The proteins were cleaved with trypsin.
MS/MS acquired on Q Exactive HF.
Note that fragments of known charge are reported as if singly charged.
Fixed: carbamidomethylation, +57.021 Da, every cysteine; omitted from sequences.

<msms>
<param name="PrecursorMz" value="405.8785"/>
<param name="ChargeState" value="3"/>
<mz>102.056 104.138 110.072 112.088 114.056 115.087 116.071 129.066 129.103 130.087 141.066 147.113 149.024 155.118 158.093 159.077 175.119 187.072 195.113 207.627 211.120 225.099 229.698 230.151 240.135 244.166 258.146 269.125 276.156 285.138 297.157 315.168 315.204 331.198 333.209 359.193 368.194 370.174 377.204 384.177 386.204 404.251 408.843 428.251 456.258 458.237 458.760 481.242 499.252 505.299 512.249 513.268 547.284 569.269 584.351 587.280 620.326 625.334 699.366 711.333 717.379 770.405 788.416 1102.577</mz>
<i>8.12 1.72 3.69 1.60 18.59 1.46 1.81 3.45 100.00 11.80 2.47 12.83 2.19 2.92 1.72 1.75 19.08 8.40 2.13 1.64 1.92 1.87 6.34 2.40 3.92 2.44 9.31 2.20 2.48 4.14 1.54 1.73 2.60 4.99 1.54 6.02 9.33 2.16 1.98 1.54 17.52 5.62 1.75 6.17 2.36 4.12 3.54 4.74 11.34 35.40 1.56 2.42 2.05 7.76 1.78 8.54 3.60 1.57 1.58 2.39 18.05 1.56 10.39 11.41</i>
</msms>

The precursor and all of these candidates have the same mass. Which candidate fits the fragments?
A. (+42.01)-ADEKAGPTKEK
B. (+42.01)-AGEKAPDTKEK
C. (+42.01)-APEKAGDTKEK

Which one? B, (+42.01)-AGEKAPDTKEK.

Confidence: 0.99
Peak identities: imm E (102.056); b(1) (114.056); y(1)-H2O (129.103); y(1)-NH3 (130.087); y(1) (147.113); int GE-CO (159.077); int GE (187.072); int TK (230.151); y(2)-H2O (258.146); y(2) (276.156); int GEK-H2O (297.157); int GEK (315.168); y(6) 2+ (359.193); y(10) 3+ (368.194); int GEKA (386.204); y(3) (404.251); y(8) 2+ (458.760); b(5)-H2O (481.242); b(5) (499.252); y(4) (505.299); y(5) (620.326); y(6)-H2O (699.366); b(7) (711.333); y(6) (717.379); y(7)-H2O (770.405); y(7) (788.416); y(10) (1102.577)